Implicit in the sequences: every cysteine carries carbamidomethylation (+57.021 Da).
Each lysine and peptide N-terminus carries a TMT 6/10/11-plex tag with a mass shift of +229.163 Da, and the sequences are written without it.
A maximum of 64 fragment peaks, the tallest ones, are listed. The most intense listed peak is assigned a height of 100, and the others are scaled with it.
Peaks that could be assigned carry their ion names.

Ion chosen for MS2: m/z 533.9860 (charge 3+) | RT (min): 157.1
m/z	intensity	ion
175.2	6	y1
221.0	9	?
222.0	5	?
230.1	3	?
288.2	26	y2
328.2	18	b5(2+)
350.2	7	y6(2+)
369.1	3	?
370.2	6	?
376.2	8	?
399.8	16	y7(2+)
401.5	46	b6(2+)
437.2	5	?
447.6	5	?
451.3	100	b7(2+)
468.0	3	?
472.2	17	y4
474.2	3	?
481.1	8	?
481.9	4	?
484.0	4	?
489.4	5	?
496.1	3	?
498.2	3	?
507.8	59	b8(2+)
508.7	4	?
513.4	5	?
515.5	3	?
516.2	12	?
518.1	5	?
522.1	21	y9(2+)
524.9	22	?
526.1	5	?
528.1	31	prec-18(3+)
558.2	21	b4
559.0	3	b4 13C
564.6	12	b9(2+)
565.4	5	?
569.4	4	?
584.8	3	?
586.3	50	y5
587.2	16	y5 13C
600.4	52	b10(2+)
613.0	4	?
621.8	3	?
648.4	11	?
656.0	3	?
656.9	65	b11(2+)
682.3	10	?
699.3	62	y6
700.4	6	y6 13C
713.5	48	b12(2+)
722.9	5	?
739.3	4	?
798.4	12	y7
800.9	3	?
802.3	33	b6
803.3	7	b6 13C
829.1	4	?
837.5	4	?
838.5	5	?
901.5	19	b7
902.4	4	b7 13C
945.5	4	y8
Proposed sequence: AADAPFVINAIIR [99%]
Formula: C71[13C]4H123N18[15N]O19
Bond coverage: 9 of 12
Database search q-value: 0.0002
Observed mass: 1598.936 Da
Order not fixed by the main ion series: A1-A4

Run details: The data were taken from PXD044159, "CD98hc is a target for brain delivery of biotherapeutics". Sampled organism(s): Homo sapiens. The digest was prepared with trypsin. Setup: Orbitrap Fusion, CID. Expect fragment mass errors of up to 0.5 m/z.